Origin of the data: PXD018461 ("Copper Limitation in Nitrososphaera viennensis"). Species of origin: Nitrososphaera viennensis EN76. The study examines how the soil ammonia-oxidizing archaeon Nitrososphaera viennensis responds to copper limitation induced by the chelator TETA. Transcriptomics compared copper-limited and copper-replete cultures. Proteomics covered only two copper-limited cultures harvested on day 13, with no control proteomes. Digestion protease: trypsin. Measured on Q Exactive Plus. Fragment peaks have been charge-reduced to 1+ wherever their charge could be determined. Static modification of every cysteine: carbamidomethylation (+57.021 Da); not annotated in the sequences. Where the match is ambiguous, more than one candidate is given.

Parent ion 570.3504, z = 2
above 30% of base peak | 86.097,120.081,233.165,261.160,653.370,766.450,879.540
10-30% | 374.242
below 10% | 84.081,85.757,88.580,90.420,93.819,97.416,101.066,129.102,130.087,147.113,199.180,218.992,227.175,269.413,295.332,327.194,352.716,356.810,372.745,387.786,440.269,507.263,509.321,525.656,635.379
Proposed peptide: FLLLGSPHKK 99%
Formula: C55H90N14O12; Calculated mass: 1138.6863 Da; Explained intensity: 88%; Backbone bonds with an ion: 5 of 9; Organism: Nitrososphaera viennensis; Observed mass: 1138.686 Da
Annotation:
* 261.16 = b2
* 233.17 = a2
* 86.10 = imm(L/I)
* 120.08 = imm(F)
* 653.37 = y6
* 766.45 = y7
* 879.54 = y8
* 374.24 = b3
* 199.18 = int(LL-CO)
* 147.11 = y1
* 509.32 = y4
* 440.27 = y8++
* 84.08 = imm(K-NH3)
* 227.18 = int(LL)
* 129.10 = y1-H2O
* 130.09 = y1-NH3
* 327.19 = y6++